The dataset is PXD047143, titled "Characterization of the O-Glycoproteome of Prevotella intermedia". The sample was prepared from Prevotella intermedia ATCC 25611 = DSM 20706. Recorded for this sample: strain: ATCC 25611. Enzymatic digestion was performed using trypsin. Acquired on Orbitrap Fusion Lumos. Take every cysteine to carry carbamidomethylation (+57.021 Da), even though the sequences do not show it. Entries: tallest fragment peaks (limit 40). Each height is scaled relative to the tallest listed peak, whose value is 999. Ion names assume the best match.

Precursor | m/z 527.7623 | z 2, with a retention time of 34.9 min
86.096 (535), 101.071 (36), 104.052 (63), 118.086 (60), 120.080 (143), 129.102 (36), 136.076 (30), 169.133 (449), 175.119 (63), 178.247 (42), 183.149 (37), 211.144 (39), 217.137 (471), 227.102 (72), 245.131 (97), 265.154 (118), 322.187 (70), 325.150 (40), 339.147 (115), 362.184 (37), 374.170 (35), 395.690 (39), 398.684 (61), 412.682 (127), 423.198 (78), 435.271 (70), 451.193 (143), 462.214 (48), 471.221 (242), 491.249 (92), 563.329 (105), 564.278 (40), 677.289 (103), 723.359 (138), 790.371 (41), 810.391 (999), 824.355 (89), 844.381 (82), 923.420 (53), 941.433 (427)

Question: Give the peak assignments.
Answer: 175.119 (y1), 322.187 (y2), 435.271 (y3), 563.329 (y4), 723.359 (y5), 362.184 (y5^2+), 810.391 (y6), 941.433 (y7), 471.221 (y7^2+), 245.131 (b2), 923.420 (y7-H2O), 462.214 (y7-H2O^2+), 217.137 (a2), 86.096 (immonium L/I), 101.071 (immonium Q), 104.052 (immonium M), 120.080 (immonium F)

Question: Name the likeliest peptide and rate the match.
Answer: LMSCQIFR (99%)

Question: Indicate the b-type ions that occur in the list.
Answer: b2.

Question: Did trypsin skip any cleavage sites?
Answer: No, none.

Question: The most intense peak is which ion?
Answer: m/z 810.391 is identified as y6, representing the last 6 residues (SCQIFR), charge 1+.